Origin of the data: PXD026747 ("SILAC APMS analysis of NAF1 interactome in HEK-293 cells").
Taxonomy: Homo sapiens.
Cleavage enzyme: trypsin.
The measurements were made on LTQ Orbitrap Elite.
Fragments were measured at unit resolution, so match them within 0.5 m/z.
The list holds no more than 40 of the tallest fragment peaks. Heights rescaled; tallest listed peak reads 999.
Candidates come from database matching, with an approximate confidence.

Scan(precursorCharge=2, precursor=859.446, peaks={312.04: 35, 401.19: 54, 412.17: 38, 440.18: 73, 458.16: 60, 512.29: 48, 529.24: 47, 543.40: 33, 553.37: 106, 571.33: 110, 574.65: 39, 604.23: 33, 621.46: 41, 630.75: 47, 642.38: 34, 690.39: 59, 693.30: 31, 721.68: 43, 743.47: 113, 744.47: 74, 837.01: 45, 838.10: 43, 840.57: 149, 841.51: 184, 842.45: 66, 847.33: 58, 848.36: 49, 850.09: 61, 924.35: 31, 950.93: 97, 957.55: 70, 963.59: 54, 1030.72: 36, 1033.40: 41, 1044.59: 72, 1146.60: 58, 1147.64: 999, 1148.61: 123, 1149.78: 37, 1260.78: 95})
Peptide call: ESAGLIPSPELQEWR(+6.02) - uncertain, 60%
Measured neutral mass: 1716.877 Da
Interpreted peaks: 1147.64 y9, 1260.78 y10, 458.16 b5, 571.33 b6, 440.18 b5-H2O, 553.37 b6-H2O, 543.40 a6, 1148.61 y9 isotope